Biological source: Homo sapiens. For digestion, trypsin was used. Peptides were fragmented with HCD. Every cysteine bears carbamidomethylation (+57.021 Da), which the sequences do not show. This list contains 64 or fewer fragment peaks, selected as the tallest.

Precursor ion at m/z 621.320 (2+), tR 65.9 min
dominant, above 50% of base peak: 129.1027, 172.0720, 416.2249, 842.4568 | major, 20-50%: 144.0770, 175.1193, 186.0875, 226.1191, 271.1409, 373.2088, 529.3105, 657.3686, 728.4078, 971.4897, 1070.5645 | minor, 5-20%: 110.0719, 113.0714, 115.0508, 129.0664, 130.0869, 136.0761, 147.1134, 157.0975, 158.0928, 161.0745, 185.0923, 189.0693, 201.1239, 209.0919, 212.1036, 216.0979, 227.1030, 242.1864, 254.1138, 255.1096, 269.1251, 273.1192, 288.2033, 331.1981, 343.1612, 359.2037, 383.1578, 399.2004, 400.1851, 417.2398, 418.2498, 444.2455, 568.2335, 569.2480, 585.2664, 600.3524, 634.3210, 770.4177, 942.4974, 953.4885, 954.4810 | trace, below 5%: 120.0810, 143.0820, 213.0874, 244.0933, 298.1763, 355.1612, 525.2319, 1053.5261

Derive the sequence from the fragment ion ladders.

For the precursor at m/z 621.320 in charge state 2+, the neutral mass is 1240.625 Da.

From a start of water plus a proton (19.018), the y ions read from the C-terminal end:
y1 175.1193: +156.1015 = R
y3 359.2037: +184.0844 = a gap consistent with P + S
y4 416.2249: +57.0212 = G
y5 529.3105: +113.0856 = L/I
y6 600.3524: +71.0419 = A
y7 657.3686: +57.0162 = G
y8 728.4078: +71.0392 = A
y9 842.4568: +114.0490 = N
y10 971.4897: +129.0329 = E
y11 1070.5645: +99.0748 = V
From the last y ion up to MH+: 171.07 = a gap consistent with G + N

From the N-terminus, the b series, with one proton (1.007) as its origin:
b ion 172.0720: +171.0647 = a gap consistent with G + N
b ion 271.1409: +99.0689 = V
b ion 400.1851: +129.0442 = E
b ion 585.2664: +185.0813 = a gap consistent with A + N, or G + Q

These singly charged ions give only part of the sequence: {171.0647}VENAGALG{184.0844}R. L is written for L/I.

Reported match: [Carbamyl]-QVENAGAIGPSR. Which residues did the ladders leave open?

[Carbamyl]-Q weighs 171.064, for the gap of 171.0647.
PS weighs 184.085, for the gap of 184.0844.
The whole peptide comes to 1240.616 Da, against 1240.625 measured.

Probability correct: 0.90
Fragment assignments: b1 = 172.07, y9 = 842.46, y4 = 416.22, y7 = 657.37, y10 = 971.49, y11 = 1070.56, b2 = 271.14, y1 = 175.12, a1 = 144.08, y5 = 529.31, y8 = 728.41, internal NA = 186.09, b2-NH3 = 254.11, b5 = 585.27, internal PS = 185.09, b5-NH3 = 568.23, internal EN-CO = 216.10, b3 = 400.19, internal PS-CO = 157.10, y6 = 600.35, y4-NH3 = 399.20, y3 = 359.20, b3-NH3 = 383.16, internal AG = 129.07, y1-NH3 = 158.09, y10-NH3 = 954.48, y10-H2O = 953.49, internal VEN = 343.16, y11-NH3 = 1053.53, internal EN = 244.09